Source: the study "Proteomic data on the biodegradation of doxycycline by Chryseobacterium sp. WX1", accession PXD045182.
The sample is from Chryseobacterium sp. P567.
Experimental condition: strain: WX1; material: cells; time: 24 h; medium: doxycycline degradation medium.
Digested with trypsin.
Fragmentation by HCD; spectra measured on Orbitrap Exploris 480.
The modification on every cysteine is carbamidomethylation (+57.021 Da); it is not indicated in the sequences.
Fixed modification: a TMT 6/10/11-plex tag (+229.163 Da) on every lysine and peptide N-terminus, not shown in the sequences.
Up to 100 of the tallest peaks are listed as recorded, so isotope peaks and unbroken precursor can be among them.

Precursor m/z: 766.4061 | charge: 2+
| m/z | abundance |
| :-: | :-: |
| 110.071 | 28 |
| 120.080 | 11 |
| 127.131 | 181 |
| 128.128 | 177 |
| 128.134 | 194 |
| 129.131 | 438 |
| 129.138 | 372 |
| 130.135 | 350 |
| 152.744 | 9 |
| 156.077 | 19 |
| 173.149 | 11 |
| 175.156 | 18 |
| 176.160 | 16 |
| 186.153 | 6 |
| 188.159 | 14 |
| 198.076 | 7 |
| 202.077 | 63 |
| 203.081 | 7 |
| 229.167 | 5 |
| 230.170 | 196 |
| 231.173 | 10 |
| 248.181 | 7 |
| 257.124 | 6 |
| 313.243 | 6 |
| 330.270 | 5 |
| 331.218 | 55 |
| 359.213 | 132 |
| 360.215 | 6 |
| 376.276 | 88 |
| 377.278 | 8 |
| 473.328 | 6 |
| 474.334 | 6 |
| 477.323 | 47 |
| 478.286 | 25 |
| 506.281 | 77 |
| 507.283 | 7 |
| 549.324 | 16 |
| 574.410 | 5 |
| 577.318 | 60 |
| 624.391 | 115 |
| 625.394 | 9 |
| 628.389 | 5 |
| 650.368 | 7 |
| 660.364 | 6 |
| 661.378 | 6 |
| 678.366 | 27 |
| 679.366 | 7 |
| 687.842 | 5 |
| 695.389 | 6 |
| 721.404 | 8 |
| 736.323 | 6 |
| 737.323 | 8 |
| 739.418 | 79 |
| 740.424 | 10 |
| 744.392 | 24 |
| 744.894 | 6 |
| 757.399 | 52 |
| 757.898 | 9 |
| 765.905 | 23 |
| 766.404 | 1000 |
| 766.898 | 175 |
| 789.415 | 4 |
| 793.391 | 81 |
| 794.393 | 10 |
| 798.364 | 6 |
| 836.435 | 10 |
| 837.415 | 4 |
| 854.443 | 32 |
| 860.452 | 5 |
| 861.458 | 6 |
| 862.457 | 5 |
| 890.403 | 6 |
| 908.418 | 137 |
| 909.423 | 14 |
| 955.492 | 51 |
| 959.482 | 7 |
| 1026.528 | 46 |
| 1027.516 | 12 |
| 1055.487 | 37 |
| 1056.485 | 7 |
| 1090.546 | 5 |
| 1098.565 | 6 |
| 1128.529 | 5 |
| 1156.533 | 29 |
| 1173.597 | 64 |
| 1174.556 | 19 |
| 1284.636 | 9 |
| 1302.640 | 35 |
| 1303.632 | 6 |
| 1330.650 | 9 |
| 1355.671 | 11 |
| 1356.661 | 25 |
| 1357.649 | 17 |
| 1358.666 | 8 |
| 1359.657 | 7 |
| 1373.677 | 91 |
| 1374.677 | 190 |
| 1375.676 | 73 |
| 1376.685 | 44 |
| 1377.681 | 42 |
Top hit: EFATDDFTK (0.99)
Formula: C64[13C]8H108N12[15N]2O22 | Bonds covered: 8 of 8 | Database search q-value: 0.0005 | From protein: Ribosome-binding ATPase YchF (ychF, A0AAJ1R3S1) | Residues: 178-186 | Order not shown by the fragments: none
Interpreted peaks:
imm(F) 120.080
reporter ion 127.131
reporter ion 128.128
reporter ion 128.134
reporter ion 129.131
reporter ion 129.138
reporter ion 130.135
whole tag 230.170
whole tag isotope 231.173
a1 331.218
b1 359.213
b1 isotope 360.215
y1 376.276
y1 isotope 377.278
y2 477.323
a2 478.286
b2 506.281
b2 isotope 507.283
a3 549.324
b3 577.318
y3 624.391
y3 isotope 625.394
a4 650.368
b4 678.366
b4 isotope 679.366
y4-H2O 721.404
y4 739.418
y4 isotope 740.424
parent-H2O^2 757.399
parent-H2O^2 isotope 757.898
parent^2 766.404
b5 793.391
b5 isotope 794.393
y5-H2O 836.435
y5-NH3 837.415
y5 854.443
b6-H2O 890.403
b6 908.418
b6 isotope 909.423
y6 955.492
y7 1026.528
b7 1055.487
b7 isotope 1056.485
b8 1156.533
y8 1173.597